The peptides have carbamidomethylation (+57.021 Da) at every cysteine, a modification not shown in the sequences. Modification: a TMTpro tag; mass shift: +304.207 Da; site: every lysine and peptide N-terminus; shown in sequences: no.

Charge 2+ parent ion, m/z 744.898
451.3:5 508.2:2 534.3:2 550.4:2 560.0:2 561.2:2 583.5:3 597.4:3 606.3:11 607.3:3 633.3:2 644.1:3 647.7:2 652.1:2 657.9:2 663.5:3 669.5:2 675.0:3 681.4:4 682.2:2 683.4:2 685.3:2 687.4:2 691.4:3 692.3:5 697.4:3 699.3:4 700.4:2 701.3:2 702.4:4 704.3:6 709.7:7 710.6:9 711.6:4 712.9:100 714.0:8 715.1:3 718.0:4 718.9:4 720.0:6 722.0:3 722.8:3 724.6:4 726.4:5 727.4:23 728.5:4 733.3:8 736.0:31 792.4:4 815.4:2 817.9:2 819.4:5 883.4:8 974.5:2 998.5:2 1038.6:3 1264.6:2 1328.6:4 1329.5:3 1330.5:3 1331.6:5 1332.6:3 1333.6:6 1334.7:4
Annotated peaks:
| m/z | ion |
|---|---|
| 451.3 | y(1) +K |
| 550.4 | y(2) +V |
| 697.4 | y(3) +M[+15.9949] |
| 883.4 | y(5) +GE |
| 998.5 | y(6) +D |
| 606.3 | b(3) +GED |
| 663.5 | b(4) +G |
| 792.4 | b(5) +E |
| 1038.6 | b(7) +M[+15.9949]V |
| 736.0 | p-H2O^2 |
| 607.3 | b(3) M+1 |
Candidate sequences:
  GEDGEM[+15.9949]VK 90%
PTMs: oxidation on M6
Calculated mass: 1487.7787 Da
Share of listed intensity explained: 19%
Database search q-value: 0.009
Protein: Caspase-14 (CASP14, P31944)
Residues: 97-104
Protein's organism: Homo sapiens
Measured neutral mass: 1487.781 Da

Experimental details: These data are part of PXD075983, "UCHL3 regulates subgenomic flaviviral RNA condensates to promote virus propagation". Derived from Homo sapiens. Sample conditions: strain: HEK293; material: streptavidin pulldown of cell lysate; extract: biotinylated proteins (BASU proximity labelling, streptavidin enrichment); mixed conditions: ZIKV sfRNA-BoxB or control RNA motif, Zika virus or mock infection. Cleavage enzyme: trypsin. Tandem mass spectra were obtained on Q Exactive HF by means of CID fragmentation. The fragment scans are low resolution (about ±0.5 m/z).